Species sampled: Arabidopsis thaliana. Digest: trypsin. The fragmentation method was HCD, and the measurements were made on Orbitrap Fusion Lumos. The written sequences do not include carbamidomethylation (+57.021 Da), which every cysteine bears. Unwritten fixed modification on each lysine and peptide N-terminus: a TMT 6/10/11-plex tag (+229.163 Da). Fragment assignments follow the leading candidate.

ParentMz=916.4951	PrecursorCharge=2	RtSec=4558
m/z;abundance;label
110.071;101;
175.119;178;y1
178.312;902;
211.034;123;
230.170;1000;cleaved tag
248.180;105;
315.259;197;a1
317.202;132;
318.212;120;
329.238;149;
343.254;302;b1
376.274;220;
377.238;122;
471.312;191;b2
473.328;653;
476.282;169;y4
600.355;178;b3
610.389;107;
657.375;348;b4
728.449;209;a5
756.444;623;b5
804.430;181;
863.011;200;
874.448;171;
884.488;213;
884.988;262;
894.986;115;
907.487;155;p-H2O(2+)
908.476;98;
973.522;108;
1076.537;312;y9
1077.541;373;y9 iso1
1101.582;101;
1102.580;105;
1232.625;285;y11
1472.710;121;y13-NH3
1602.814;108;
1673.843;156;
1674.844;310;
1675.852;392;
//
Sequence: LQEGVPTCIETLSR
Conf.: 99%
Molecular formula: C75[13C]4H135N20[15N]O26S
Share of listed intensity explained: 47%
Backbone bonds with an ion: 7 of 13
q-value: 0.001
Source protein: Phospholipid-transporting ATPase 3 (ALA3, Q9XIE6)